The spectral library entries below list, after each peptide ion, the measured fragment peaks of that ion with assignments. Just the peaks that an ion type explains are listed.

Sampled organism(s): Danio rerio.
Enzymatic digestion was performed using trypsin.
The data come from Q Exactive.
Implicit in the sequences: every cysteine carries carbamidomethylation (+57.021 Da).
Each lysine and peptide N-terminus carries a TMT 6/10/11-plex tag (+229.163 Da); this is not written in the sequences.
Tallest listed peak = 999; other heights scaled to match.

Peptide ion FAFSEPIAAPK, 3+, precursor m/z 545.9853
230.171 566 cleaved tag
376.276 571 y1
377.240 117 b1
420.282 73 a2
448.276 433 b2
473.329 999 y2
567.352 110 a3
595.344 338 b3
615.403 229 y4
664.365 264 b4-H2O
682.378 231 b4
783.425 221 a5
793.411 80 b5-H2O
811.419 707 b5
ID confidence: confident

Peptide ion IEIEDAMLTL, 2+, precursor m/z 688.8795
104.054 125 immonium M
132.103 48 y1
215.140 77 y2-H2O
230.171 211 cleaved tag
233.151 140 y2
315.260 70 a1
472.296 270 b2
585.381 291 b3
714.422 110 b4
829.451 999 b5
900.489 447 b6
1031.529 71 b7
ID confidence: confident

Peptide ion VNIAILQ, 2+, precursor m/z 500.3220
147.077 652 y1
230.171 371 cleaved tag
260.162 150 y2
329.239 133 b1
443.282 694 b2
528.373 457 a3
556.367 999 b3
627.404 930 b4
740.492 106 b5
ID confidence: confident